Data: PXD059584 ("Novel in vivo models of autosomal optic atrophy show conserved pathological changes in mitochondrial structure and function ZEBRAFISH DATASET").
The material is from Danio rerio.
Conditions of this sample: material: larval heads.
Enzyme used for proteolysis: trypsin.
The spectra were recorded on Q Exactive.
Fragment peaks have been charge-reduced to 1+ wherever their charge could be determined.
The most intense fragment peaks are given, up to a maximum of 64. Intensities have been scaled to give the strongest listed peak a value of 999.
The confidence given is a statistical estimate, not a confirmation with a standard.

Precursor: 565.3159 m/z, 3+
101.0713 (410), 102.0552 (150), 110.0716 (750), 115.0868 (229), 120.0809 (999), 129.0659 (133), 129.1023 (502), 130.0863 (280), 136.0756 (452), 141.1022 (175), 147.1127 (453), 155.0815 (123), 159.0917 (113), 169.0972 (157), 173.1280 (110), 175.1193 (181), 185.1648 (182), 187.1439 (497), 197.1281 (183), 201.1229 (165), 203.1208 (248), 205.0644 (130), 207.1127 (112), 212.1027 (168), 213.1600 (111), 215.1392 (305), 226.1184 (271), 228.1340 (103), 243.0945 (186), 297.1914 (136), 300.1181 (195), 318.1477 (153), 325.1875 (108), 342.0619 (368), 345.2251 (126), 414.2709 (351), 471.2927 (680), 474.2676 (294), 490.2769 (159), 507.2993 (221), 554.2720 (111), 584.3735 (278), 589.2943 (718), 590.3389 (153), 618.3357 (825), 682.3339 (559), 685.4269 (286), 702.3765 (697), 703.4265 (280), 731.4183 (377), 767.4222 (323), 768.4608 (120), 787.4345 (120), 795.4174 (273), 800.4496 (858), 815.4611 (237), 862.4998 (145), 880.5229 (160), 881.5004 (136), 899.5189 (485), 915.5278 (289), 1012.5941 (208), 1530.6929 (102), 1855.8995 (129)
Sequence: M(+15.99)GLVHQLVDTLGPGLK [firm]
Elemental formula: C75H128N20O22S; Monoisotopic mass: 1692.9233 Da; Mass error: +1.5 ppm; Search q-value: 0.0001; Source protein: Trifunctional enzyme subunit alpha, mitochondrial (hadhab, A3KMH5); Location: 215-230; Protein's organism: Danio rerio; Neutral mass: 1692.926 Da; Order taken from the database: M1-G2, V4-H5, P13-L15
Fragment matches: 101.0713 immonium Q | 110.0716 immonium H | 129.1023 y1-H2O+ | 130.0863 y1-NH3+ | 147.1127 y1+ | 205.0644 b2+ | 212.1027 int GPG | 318.1477 b3+ | 325.1875 int LGPG | 414.2709 y4+ | 471.2927 y5+ | 490.2769 b5-CH4SO+ | 554.2720 b5+ | 584.3735 y6+ | 618.3357 b6-CH4SO+ | 682.3339 b6+ | 685.4269 y7+ | 731.4183 b7-CH4SO+ | 767.4222 a7+ | 795.4174 b7+ | 800.4496 y8+ | 881.5004 y9-H2O+ | 899.5189 y9+ | 1012.5941 y10+